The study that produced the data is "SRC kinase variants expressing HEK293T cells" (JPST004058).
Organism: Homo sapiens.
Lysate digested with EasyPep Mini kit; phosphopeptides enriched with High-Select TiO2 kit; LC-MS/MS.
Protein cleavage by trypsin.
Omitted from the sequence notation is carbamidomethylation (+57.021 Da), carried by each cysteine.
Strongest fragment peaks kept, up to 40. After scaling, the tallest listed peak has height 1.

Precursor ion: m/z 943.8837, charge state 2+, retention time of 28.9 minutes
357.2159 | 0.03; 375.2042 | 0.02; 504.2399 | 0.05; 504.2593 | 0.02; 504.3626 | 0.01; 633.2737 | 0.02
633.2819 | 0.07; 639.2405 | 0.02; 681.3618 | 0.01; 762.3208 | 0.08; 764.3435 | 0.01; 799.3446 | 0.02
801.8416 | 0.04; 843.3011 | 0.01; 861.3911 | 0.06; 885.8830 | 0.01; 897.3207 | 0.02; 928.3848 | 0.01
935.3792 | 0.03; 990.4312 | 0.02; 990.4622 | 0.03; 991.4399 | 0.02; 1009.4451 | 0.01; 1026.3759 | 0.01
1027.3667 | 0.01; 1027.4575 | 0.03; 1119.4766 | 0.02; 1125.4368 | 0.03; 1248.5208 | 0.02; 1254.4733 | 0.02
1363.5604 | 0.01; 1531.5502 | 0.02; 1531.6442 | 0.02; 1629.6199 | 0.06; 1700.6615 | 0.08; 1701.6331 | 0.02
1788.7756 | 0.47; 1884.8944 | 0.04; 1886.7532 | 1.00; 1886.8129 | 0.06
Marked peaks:
y3 +AER: 375.20
y4 +E: 504.24
y5 +E: 633.28
y6 +E: 762.32
y7 +V: 861.39
y8 +E: 990.43
y9 +E: 1119.48
y10 +E: 1248.52
y11 +D: 1363.56
y13 +VS(ph): 1629.62
y14 +A: 1700.66
b4: 357.22
b6 +S(ph)D: 639.24
b8 +EE: 897.32
b9 +E: 1026.38
b10 +V: 1125.44
b11 +E: 1254.47
y13-H3PO4: 1531.64
y14-H3PO4++: 801.84
b8-H3PO4: 799.34
b9-H3PO4: 928.38
b10-H3PO4: 1027.46
prec-NH3++: 935.38
prec: 1886.75
y8 iso1: 991.44
Assignment: SVAVS(ph)DEEEVEEEAER
Match confidence: 0.99
Mods: phosphorylation on S5
Chemical formula: C72H116N19O38P
Monoisotopic mass: 1885.7466 Da
Precursor mass error: +3.3 ppm
Explained intensity: 70%
Bonds covered: 12 of 15
Species: Homo sapiens
Measured neutral mass: 1885.753 Da
Residues whose order the peaks leave open: S1-V2, A14-R16